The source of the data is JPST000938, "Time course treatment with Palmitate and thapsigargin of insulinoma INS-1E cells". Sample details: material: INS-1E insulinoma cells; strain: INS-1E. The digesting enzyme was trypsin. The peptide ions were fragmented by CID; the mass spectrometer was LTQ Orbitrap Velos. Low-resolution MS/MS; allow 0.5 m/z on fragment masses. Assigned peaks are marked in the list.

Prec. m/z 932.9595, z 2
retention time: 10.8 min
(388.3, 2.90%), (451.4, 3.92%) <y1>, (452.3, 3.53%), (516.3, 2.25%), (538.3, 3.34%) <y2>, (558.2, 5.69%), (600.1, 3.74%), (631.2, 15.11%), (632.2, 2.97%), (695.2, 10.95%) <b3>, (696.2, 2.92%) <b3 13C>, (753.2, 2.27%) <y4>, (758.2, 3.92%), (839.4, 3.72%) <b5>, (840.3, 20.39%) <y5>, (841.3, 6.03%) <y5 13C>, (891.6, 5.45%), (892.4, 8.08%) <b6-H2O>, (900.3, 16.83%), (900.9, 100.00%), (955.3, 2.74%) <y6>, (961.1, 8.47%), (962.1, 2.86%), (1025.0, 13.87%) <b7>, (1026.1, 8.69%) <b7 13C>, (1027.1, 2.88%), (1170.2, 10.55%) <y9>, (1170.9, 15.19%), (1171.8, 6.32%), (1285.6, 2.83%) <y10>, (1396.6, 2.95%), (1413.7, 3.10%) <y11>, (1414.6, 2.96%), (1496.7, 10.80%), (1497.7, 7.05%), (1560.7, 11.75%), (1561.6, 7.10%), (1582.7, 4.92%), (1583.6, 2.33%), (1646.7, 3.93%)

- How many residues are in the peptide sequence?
  Residue count: 12.

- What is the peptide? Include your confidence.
  [iTRAQ8plex]-M[Oxidation]QDGSADSSQSK[iTRAQ8plex], 0.99

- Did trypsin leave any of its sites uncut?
  No missed sites.

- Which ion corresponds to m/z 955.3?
  The ion observed at m/z 955.3 is y6. It represents the last 6 residues (DSSQSK), charge 1+.

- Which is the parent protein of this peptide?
  Plasma membrane calcium-transporting ATPase 2 (Atp2b2, P11506, Rattus norvegicus), residues 336 to 347.